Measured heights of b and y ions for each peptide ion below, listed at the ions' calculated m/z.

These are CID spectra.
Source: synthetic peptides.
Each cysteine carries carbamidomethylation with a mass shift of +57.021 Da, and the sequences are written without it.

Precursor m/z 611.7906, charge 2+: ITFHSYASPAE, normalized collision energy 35
219.098	4	y2
316.150	59	y3
403.182	23	y4
474.219	3	y5
499.266	4	b4
502.745	15	b9(2+)
538.264	37	b10(2+)
555.249	1	y10(2+)
586.298	3	b5
637.283	2	y6
724.315	3	y7
749.362	7	b6
820.399	36	b7
861.374	1	y8
907.431	100	b8
1008.442	4	y9
1075.521	22	b10

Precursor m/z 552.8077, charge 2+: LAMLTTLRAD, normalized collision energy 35
185.128	10	b2
205.082	10	y2
316.169	26	b3
338.685	2	y6(2+)
361.183	25	y3
395.227	2	y7(2+)
429.253	35	b4
450.770	24	b8(2+)
460.747	36	y8(2+)
474.267	31	y4
486.289	32	b9(2+)
496.266	17	y9(2+)
530.301	58	b5
575.315	44	y5
631.348	10	b6
676.362	100	y6
744.432	29	b7
789.446	35	y7
900.534	35	b8
920.487	29	y8
971.571	3	b9
991.524	5	y9

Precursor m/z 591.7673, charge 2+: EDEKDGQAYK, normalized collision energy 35
310.176	20	y2
374.119	7	b3
381.213	13	y3
405.211	13	y7(2+)
469.733	100	y8(2+)
502.214	13	b4
518.715	13	b9(2+)
527.246	33	y9(2+)
566.293	53	y5
617.241	13	b5
681.320	40	y6
809.415	13	y7
873.358	13	b8
1036.422	13	b9

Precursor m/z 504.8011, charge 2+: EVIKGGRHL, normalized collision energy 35
229.118	21	b2
269.161	9	y2
334.204	24	y6(2+)
342.202	7	b3
370.724	2	b7(2+)
390.746	50	y7(2+)
425.262	4	y3
439.254	66	b8(2+)
440.280	20	y8(2+)
470.297	3	b4
482.283	13	y4
527.319	2	b5
539.305	100	y5
667.400	35	y6
740.441	10	b7
780.484	12	y7
877.500	1	b8

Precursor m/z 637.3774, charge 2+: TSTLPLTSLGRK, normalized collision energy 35
290.135	3	b3
360.235	2	y3
403.219	2	b4
436.272	17	y8(2+)
473.319	2	y4
492.814	8	y9(2+)
543.338	11	y10(2+)
560.352	8	y5
586.854	4	y11(2+)
613.356	1	b6
661.399	8	y6
774.483	4	y7
871.536	100	y8
984.620	3	y9
1085.668	2	y10
1127.642	2	b11

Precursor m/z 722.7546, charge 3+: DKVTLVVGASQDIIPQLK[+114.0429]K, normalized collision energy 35
244.129	8	b2
279.168	2	b5(2+)
315.700	1	y4(2+)
328.703	2	b6(2+)
343.198	15	b3
364.227	90	y5(2+)
378.237	1	b7(2+)
389.251	29	y2
406.747	2	b8(2+)
420.769	12	y6(2+)
442.266	9	b9(2+)
444.245	9	b4
477.311	7	y7(2+)
485.782	6	b10(2+)
502.335	37	y3
534.824	6	y8(2+)
549.811	6	b11(2+)
557.329	32	b5
598.854	25	y9(2+)
607.325	38	b12(2+)
630.393	16	y4
642.370	28	y10(2+)
656.398	69	b6
663.867	51	b13(2+)
677.888	9	y11(2+)
706.399	43	y12(2+)
727.446	96	y5
755.466	71	b7
768.935	16	b15(2+)
805.467	19	y14(2+)
812.488	10	b8
832.965	7	b16(2+)
840.530	77	y6
862.009	8	y15(2+)
883.525	27	b9
889.507	10	b17(2+)
912.533	77	y16(2+)
953.614	29	y7
962.067	100	y17(2+)
970.557	12	b10
1010.576	26	b18(2+)
1026.115	3	y18(2+)
1068.641	17	y8
1098.615	6	b11
1196.700	8	y9
1213.642	16	b12
1283.732	2	y10
1326.726	21	b13
1411.790	2	y12
1439.810	33	b14

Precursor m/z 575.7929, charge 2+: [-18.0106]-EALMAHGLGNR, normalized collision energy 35
175.119	3	y1
289.162	2	y2
296.160	18	b3
318.152	2	b6(2+)
327.178	19	y6(2+)
346.183	19	y3
362.696	12	y7(2+)
427.201	25	b4
428.216	19	y8(2+)
459.267	13	y4
484.758	10	y9(2+)
498.238	9	b5
516.289	100	y5
635.297	31	b6
653.348	74	y6
692.318	13	b7
724.385	45	y7
805.403	14	b8
855.425	7	y8
862.424	3	b9
976.467	4	b10

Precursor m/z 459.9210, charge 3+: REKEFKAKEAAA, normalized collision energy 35
161.092	5	y2
272.148	5	b4(2+)
286.151	5	b2
344.703	6	y7(2+)
345.682	5	b5(2+)
361.172	2	y4
409.730	38	b6(2+)
414.246	14	b3
418.237	100	y8(2+)
445.248	6	b7(2+)
489.267	3	y5
509.296	3	b8(2+)
543.289	46	b4
546.806	5	y10(2+)
560.304	31	y6
573.817	9	b9(2+)
609.336	32	b10(2+)
644.854	42	b11(2+)
688.399	3	y7
690.357	8	b5

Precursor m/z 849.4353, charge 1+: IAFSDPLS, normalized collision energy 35
316.187	31	y3
332.197	11	b3
419.229	2	b4
431.214	9	y4
518.246	6	y5
534.256	70	b5
631.309	9	b6
665.314	30	y6
736.351	4	y7
744.393	100	b7

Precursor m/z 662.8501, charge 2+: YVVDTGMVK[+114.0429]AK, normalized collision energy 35
218.150	7	y2
263.139	49	b2
345.702	2	y5(2+)
362.207	15	b3
374.213	1	y6(2+)
424.737	10	y7(2+)
460.288	41	y3
477.234	20	b4
482.250	2	y8(2+)
531.784	94	y9(2+)
554.279	7	b9(2+)
559.356	34	y4
578.282	23	b5
581.318	20	y10(2+)
589.797	11	b10(2+)
635.304	8	b6
690.397	20	y5
747.418	69	y6
766.344	14	b7
848.466	53	y7
865.412	25	b8
963.493	87	y8
1062.561	100	y9
1107.550	18	b9
1161.630	2	y10
1178.587	17	b10